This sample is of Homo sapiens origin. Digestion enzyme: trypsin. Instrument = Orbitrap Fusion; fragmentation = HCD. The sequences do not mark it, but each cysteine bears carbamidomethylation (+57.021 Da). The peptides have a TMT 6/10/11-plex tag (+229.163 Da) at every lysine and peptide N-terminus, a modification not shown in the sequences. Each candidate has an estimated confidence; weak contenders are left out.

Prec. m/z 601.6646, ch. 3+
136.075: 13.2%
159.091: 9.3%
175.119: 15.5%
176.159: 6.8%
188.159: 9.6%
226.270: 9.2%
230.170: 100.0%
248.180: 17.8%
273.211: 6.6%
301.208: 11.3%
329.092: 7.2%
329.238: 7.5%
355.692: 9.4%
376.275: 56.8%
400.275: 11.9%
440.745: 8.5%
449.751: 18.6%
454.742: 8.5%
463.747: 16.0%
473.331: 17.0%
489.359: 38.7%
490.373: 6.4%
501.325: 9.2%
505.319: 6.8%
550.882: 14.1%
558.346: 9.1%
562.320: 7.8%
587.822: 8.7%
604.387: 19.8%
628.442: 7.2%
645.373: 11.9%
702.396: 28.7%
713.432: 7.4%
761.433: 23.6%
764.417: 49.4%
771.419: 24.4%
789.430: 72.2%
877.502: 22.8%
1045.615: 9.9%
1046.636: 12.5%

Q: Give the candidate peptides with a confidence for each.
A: AVTGSGSHLCDLK, probability 99%

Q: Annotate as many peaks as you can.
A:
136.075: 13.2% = unknown
159.091: 9.3% = unknown
175.119: 15.5% = unknown
176.159: 6.8% = unknown
188.159: 9.6% = unknown
226.270: 9.2% = unknown
230.170: 100.0% = cleaved tag
248.180: 17.8% = unknown
273.211: 6.6% = a1
301.208: 11.3% = b1
329.092: 7.2% = unknown
329.238: 7.5% = unknown
355.692: 9.4% = unknown
376.275: 56.8% = y1
400.275: 11.9% = b2
440.745: 8.5% = unknown
449.751: 18.6% = unknown
454.742: 8.5% = b8-H2O²⁺
463.747: 16.0% = b8²⁺
473.331: 17.0% = a3
489.359: 38.7% = y2
490.373: 6.4% = unknown
501.325: 9.2% = b3
505.319: 6.8% = unknown
550.882: 14.1% = unknown
558.346: 9.1% = b4
562.320: 7.8% = unknown
587.822: 8.7% = unknown
604.387: 19.8% = y3
628.442: 7.2% = unknown
645.373: 11.9% = b5
702.396: 28.7% = b6
713.432: 7.4% = unknown
761.433: 23.6% = a7
764.417: 49.4% = y4
771.419: 24.4% = b7-H2O
789.430: 72.2% = b7
877.502: 22.8% = y5
1045.615: 9.9% = unknown
1046.636: 12.5% = unknown

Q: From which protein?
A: FMR1-interacting protein NUFIP1 (NUFIP1, Q9UHK0), residues 308 to 320.